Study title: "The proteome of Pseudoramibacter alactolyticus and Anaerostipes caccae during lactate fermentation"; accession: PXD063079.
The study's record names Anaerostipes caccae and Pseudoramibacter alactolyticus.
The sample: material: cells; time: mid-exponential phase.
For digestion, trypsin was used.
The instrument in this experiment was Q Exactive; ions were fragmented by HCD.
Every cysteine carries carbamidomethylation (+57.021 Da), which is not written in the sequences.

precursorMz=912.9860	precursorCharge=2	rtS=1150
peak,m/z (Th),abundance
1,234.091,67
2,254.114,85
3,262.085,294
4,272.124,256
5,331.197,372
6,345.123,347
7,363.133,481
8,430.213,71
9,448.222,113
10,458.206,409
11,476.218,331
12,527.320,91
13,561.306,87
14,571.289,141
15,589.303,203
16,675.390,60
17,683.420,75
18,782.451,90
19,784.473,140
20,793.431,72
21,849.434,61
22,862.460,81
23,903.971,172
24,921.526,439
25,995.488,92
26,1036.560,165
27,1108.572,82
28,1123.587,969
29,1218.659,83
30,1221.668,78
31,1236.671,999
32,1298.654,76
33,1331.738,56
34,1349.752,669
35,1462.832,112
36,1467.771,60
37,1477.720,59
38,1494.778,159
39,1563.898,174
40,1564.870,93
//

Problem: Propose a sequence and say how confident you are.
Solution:
- TCTIIISDHTRPVPSK - high

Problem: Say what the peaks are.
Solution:
a2: 234.091
b2: 262.085
y3: 331.197
b3-H2O: 345.123
b3: 363.133
a4: 448.222
b4-H2O: 458.206
b4: 476.218
y5: 527.320
a5: 561.306
b5-H2O: 571.289
b5: 589.303
y12++: 675.390
y6: 683.420
y14++: 782.451
y7: 784.473
y15++: 862.460
precursor-H2O++: 903.971
y8: 921.526
y9: 1036.560
y10: 1123.587
y11-H2O: 1218.659
y11: 1236.671
b11: 1298.654
y12-H2O: 1331.738
y12: 1349.752
y13: 1462.832
b13: 1494.778
y14: 1563.898

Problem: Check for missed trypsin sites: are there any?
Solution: Zero missed sites.

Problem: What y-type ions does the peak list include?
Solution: y3, y5, y6, y7, y8, y9, y10, y11, y12, y13, y14 and y15.